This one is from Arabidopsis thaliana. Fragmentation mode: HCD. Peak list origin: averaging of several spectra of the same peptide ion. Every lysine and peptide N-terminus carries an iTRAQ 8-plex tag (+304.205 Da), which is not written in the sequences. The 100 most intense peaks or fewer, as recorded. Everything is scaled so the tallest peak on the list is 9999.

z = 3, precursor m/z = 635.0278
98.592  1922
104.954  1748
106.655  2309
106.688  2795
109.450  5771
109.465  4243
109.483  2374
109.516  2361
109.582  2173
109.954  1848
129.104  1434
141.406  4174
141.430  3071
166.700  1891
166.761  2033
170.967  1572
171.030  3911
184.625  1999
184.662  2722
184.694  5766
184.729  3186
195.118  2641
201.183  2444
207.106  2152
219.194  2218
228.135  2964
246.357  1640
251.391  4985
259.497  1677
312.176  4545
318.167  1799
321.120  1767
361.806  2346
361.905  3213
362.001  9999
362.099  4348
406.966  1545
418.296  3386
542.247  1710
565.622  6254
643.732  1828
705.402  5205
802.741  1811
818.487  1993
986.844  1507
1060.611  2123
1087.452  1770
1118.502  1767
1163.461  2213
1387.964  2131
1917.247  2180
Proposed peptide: ITGEILEIVAGAN[+0.9840]AQV
Probability: 0.50
Other possibilities: ITGEILEIVAGANAQ[+0.9840]V - 0.40
The doubt is over which residue is modified.
Protein match: ATP synthase gamma chain 1, chloroplastic (ATPC1, Q01908)
Taxon: Arabidopsis thaliana
Peak identities, taking the likeliest candidate: b4 (705.402), b1 (418.296), y2-18 (228.135), b7 (1060.611), b5 (818.487)